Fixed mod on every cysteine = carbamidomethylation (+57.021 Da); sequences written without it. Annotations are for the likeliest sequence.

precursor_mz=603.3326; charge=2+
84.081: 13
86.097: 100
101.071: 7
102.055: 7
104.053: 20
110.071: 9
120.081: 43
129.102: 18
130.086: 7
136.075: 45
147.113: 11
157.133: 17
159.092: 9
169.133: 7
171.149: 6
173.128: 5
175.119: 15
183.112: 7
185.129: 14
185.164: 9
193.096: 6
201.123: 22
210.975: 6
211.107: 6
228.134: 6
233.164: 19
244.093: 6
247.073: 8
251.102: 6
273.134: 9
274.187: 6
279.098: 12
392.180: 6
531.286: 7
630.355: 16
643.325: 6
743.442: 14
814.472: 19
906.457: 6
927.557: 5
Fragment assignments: 175.119 (y1 +R) | 274.187 (y2 +V) | 531.286 (y4 +QE) | 630.355 (y5 +V) | 743.442 (y6 +L) | 814.472 (y7 +A) | 927.557 (y8 +I) | 279.098 (b2 +YD) | 392.180 (b3 +I) | 251.102 (a2) | 157.133 (internal-IA-CO) | 185.129 (internal-IA) | 228.134 (internal-VQ) | 86.097 (immonium L/I) | 101.071 (immonium Q) | 102.055 (immonium E) | 136.075 (immonium Y)
Ranked matches:
  YDIALVQEVR [0.95]
Share of listed intensity explained: 54% | Precursor neutral mass: 1204.651 Da

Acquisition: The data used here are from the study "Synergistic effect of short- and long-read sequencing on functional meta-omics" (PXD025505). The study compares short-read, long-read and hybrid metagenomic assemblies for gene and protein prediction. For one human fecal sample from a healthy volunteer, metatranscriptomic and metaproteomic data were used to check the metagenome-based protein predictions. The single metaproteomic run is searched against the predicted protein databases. Recorded for this sample: organism: human gut metagenome; material: feces; clinical group: healthy; extract: protein fraction from sequential DNA/RNA/protein extraction, in-gel tryptic digest. Protein digestion was performed with trypsin. Analysis was carried out on Q Exactive HF.